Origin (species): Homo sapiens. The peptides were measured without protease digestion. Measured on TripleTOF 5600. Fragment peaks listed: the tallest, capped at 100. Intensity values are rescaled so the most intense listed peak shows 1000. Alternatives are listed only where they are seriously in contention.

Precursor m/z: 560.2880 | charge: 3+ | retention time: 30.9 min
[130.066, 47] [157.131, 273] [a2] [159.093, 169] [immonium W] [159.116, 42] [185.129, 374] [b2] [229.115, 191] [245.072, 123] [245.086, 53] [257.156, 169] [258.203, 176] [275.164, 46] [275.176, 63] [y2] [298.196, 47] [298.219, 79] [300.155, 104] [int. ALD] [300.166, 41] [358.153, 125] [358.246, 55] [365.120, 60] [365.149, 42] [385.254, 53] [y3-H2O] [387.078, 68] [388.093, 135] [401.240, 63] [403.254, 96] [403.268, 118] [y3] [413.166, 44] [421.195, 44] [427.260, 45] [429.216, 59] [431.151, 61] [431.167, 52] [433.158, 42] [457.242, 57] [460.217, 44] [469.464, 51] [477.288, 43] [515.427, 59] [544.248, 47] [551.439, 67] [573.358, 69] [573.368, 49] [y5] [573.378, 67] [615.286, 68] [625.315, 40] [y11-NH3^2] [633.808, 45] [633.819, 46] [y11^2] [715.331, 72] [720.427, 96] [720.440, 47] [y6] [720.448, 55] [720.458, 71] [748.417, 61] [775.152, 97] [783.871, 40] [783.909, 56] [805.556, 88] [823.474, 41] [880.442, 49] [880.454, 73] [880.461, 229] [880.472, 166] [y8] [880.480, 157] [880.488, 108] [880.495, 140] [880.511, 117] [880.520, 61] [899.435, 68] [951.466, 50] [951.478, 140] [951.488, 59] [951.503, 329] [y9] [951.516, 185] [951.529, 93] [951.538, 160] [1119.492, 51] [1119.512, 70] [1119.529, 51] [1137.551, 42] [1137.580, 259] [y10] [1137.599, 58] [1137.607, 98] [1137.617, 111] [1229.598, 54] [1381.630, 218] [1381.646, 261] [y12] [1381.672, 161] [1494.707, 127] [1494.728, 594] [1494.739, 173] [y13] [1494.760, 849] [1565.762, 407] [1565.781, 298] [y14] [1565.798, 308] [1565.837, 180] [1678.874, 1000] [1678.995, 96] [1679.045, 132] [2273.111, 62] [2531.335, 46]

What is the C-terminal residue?
K (lysine).

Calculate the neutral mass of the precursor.
1677.842 Da; that is (m/z − 1.00728) times 3.

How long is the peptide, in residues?
The peptide has 15 residues.

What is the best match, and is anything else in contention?
IALDEWAGCFGIKQK
Match confidence: 90%
Other possibilities: none close

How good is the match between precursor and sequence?
Since the calculated m/z is 560.2922, the error works out to -7.6 ppm.